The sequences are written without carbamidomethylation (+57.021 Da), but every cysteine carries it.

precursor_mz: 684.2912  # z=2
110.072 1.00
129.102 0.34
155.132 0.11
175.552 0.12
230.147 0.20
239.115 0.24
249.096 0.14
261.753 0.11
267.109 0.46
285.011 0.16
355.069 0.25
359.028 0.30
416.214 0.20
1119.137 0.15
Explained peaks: 267.109 b2 +HE; 129.102 y1-H2O; 416.214 y4-CH4SO; 249.096 b2-H2O; 239.115 a2; 110.072 imm H
First choice: HEYEESIGEM(+15.99)K (confidence 60%); else other (confidence 40%)
Precursor neutral mass: 1366.568 Da

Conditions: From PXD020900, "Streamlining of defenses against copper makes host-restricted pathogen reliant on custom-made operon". The origin of the sample is Bordetella bronchiseptica. The sample: material: cells; medium: Stainer-Scholte medium. The proteins were cleaved with trypsin. MS instrument: Q Exactive.